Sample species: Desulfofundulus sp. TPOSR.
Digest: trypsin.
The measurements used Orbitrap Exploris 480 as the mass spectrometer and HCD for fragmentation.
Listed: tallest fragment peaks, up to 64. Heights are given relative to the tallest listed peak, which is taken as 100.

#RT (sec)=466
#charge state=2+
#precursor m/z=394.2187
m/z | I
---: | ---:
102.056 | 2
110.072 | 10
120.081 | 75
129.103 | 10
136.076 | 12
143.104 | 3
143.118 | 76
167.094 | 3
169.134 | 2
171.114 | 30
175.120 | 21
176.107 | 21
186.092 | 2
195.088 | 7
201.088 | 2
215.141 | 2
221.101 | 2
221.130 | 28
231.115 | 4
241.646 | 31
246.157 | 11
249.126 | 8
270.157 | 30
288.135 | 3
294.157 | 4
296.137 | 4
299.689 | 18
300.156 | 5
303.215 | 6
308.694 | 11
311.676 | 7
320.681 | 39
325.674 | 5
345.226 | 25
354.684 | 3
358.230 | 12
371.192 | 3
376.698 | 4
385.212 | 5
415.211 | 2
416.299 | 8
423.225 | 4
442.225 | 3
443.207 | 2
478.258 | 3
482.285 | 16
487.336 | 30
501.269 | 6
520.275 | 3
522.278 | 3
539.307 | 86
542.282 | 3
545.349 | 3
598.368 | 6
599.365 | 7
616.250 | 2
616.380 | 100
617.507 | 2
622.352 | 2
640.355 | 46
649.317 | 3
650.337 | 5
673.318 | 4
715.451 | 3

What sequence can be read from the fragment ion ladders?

The precursor m/z of 394.2187 at charge 2+ translates to a neutral mass of 786.423 Da.

y series | from C-terminus | start H2O + H+ (19.018):
y1 175.120: +156.102 = R
y2 246.157: +71.037 = A
y3 345.226: +99.069 = V
y4 482.285: +137.059 = H
y5 539.307: +57.022 = G
y6 640.355: +101.048 = T
From the final y ion to the whole peptide (MH+): 147.08 = F

The b ions, taken from the N-terminus, build up from a proton (1.007):
b2 249.126: +248.119 = a gap consistent with F + T
b4 443.207: +194.081 = a gap consistent with G + H
Spacing between the final b ion and MH+ minus water: 326.21 = unidentified residues

Spectrum assigned to FTGHVAR (calc. 786.414 Da).

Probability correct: 90%
Peak labels: y5 (539.307), VA-CO internal (143.118), imm(F) (120.081), y6 (640.355), y6 2+ (320.681), y4 2+ (241.646), y5 2+ (270.157), VA internal (171.114), a2 (221.130), y3 (345.226), y1 (175.120), y4 (482.285), y2 (246.157), imm(H) (110.072), b2 (249.126), y6-H2O 2+ (311.676), GH internal (195.088), prec-H2O 2+ (385.212), b2-H2O (231.115), GHV internal (294.157), TGH internal (296.137), y5-NH3 (522.278), GH-CO internal (167.094), b3-H2O (288.135), b4 (443.207), a4 (415.211)